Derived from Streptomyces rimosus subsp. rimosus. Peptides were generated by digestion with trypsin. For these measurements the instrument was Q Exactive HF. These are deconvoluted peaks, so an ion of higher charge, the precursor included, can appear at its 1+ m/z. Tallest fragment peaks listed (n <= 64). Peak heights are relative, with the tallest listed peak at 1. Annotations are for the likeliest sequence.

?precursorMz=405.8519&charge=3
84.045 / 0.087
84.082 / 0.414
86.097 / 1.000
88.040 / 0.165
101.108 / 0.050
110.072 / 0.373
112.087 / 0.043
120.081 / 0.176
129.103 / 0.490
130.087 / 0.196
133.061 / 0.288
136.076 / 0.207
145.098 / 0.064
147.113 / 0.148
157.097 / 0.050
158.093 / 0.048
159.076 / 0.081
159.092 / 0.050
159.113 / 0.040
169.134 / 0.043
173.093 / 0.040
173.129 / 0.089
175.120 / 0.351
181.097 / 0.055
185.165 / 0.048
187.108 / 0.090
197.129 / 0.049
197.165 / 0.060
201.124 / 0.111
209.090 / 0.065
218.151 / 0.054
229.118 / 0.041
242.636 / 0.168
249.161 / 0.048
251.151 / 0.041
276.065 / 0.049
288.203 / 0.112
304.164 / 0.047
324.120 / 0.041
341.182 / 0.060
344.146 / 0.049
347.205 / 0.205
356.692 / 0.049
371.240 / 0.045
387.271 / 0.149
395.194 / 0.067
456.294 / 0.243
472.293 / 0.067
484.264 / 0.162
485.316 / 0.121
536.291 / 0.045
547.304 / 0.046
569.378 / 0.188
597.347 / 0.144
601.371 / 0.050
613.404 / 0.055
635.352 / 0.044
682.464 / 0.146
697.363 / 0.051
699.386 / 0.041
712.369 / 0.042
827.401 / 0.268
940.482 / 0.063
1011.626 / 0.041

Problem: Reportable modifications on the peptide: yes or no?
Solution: Yes. To be listed: carbamidomethylation on C2.

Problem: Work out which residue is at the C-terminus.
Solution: Arginine (R).

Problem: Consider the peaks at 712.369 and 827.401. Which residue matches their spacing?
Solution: Subtraction gives 115.032, which matches the residue mass of aspartate (D) (115.027).

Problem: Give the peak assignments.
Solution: imm(L/I) at 86.097, imm(H) at 110.072, y1 at 175.120, y7 at 827.401, y3 at 347.205, y4²⁺ at 242.636, a1 at 88.040, y4 at 484.264, y5 at 597.347, y8 at 940.482, b2 at 276.065, int LDD at 344.146, y6²⁺ at 356.692, y1-NH3 at 158.093, imm(R-NH3) at 112.087, y6 at 712.369

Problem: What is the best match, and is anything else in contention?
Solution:
* DC[Carbamidomethyl]LDDLHATR [very strong]

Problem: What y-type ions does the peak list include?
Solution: y1, y3, y4, y5, y6, y7 and y8.

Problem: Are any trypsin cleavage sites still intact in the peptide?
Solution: Count: 0.

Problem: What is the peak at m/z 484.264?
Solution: That peak, m/z 484.264, is y4: the last 4 residues (HATR), charge 1+.

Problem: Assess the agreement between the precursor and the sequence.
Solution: The calculated m/z comes out at 405.8523, for an error of -0.9 ppm.